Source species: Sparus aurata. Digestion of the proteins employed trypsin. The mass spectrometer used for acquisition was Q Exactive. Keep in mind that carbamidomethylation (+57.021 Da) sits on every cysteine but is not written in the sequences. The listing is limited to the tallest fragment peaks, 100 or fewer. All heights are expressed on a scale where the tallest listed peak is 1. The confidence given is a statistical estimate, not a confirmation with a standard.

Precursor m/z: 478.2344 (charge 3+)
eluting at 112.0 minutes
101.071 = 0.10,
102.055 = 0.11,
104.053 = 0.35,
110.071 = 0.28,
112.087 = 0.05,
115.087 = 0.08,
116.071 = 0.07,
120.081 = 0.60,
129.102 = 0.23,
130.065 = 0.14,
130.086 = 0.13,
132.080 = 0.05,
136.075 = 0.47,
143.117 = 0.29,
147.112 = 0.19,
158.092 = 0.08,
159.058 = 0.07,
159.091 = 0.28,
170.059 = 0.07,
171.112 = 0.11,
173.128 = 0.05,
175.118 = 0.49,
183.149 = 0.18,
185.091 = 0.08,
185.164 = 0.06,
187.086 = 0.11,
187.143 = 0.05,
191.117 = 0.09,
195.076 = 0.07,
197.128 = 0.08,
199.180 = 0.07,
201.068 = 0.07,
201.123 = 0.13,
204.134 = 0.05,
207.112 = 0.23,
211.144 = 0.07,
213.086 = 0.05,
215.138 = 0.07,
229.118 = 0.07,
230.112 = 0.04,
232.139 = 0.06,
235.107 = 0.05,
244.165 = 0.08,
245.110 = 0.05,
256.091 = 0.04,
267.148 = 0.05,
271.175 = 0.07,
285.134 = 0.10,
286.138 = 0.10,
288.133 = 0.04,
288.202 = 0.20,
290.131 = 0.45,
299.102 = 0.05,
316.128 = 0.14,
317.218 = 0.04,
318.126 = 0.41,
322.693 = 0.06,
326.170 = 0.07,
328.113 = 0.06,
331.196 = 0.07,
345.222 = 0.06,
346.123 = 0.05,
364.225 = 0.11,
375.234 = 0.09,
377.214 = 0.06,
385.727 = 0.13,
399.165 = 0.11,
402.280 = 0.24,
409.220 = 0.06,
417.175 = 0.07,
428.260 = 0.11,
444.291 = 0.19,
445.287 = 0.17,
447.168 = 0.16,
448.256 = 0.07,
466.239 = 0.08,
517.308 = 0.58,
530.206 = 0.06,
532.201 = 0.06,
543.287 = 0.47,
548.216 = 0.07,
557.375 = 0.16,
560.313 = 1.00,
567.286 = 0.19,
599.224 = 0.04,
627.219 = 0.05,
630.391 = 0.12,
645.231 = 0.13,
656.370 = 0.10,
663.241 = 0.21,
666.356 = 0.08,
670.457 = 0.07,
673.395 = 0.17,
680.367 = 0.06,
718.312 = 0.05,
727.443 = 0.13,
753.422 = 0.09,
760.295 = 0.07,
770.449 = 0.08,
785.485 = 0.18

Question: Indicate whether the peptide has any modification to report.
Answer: Yes. Mods: citrullination on R9.

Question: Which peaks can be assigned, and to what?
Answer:
mz,ion
102.055,imm. E
104.053,imm. M
112.087,imm. R-NH3
158.092,y1-NH3
159.091,imm. W
175.118,y1
271.175,y2-NH3
288.202,y2
290.131,a2
318.126,b2
326.170,int(DPL)
328.113,int(ETD-H2O)
346.123,int(ETD)
377.214,y6-NH3^2
385.727,y6^2
399.165,int(WET-H2O)
417.175,int(WET)
428.260,y3-NH3
445.287,y3
447.168,b3
530.206,b4-H2O
532.201,int(WETD)
543.287,y4-NH3
548.216,b4
560.313,y4
645.231,b5-H2O
656.370,y5-NH3
663.241,b5
673.395,y5
753.422,y6-NH3
760.295,b6
770.449,y6

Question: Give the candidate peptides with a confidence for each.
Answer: MWETDPLDR[+0.9840]IR
ID confidence: probable